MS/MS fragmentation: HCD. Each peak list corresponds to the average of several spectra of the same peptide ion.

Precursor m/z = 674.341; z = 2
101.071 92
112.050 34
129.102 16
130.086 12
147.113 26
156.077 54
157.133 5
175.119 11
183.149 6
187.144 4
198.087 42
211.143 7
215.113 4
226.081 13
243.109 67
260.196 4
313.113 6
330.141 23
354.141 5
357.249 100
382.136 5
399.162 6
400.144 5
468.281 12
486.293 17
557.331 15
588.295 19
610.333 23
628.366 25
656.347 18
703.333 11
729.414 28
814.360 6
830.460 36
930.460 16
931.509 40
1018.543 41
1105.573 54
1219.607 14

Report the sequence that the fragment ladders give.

Given a precursor m/z of 674.341 and a charge of 2+, the neutral mass equals 1346.667 Da.

The y ions, taken from the C-terminus, build up from water plus a proton (19.018):
y1 147.113: +128.095 = K
y2 260.196: +113.083 = L/I
y3 357.249: +97.053 = P
y4 486.293: +129.044 = E
y5 557.331: +71.038 = A
y6 628.366: +71.035 = A
y7 729.414: +101.048 = T
y8 830.460: +101.046 = T
y9 931.509: +101.049 = T
y10 1018.543: +87.034 = S
y11 1105.573: +87.030 = S
y12 1219.607: +114.034 = N
Between the last y ion and the whole peptide (MH+): 128.07 = a gap that fits Q, or A + G (order open)

b ladder, read from the N-terminal end, beginning with a proton (1.007):
b2 243.109: +242.102 = a gap that fits N + Q (order open)
b3 330.141: +87.032 = S

So far the sequence reads <gap 128.07>NSSTTTAAEPLK, with masses in place of the unread parts. Each L may be isoleucine.

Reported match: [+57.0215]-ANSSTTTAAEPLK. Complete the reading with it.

128.07: [+57.0215]-A, 128.059 by calculation
Total: 1346.668 Da calculated, 1346.667 Da from the precursor.

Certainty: 0.99
Assignments: 101.071 = a1, 129.102 = y1-18, 130.086 = y1-17, 147.113 = y1, 183.149 = internal PL-28, 211.143 = internal PL, 215.113 = a2, 226.081 = b2-17, 243.109 = b2, 260.196 = y2, 313.113 = b3-17, 330.141 = b3, 357.249 = y3, 399.162 = b4-18, 400.144 = b4-17, 468.281 = y4-18, 486.293 = y4, 557.331 = y5, 628.366 = y6, 729.414 = y7, 830.460 = y8, 931.509 = y9, 1018.543 = y10, 1105.573 = y11, 1219.607 = y12